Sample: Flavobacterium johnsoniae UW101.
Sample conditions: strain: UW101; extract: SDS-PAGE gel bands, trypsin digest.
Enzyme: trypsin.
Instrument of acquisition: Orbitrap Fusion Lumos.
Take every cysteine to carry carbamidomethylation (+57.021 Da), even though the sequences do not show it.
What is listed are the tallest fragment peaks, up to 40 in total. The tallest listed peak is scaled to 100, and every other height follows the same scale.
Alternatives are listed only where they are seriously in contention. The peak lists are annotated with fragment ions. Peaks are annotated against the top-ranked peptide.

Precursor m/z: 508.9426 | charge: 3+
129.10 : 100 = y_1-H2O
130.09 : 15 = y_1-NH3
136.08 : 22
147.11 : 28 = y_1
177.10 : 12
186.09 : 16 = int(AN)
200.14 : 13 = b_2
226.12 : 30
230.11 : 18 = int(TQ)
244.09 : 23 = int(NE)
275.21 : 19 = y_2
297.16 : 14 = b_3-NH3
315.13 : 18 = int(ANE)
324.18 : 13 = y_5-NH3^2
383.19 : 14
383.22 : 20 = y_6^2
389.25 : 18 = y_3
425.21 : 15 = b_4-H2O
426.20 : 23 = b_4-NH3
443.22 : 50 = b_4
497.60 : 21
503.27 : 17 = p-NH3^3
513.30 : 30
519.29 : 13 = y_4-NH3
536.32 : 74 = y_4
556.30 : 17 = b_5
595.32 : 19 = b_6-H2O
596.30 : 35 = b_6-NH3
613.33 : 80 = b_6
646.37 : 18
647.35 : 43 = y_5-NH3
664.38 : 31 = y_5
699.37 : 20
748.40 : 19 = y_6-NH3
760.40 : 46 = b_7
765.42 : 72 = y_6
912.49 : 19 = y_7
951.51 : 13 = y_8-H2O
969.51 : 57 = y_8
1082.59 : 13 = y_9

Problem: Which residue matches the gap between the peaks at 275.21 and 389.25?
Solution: The spacing of 114.04 matches asparagine (N), whose residue mass is 114.04.

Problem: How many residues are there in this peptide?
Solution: Residue count: 13.

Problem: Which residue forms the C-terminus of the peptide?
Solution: Lysine, symbol K.

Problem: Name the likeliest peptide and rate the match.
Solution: KANEIGFTQFNKK (confidence 0.99)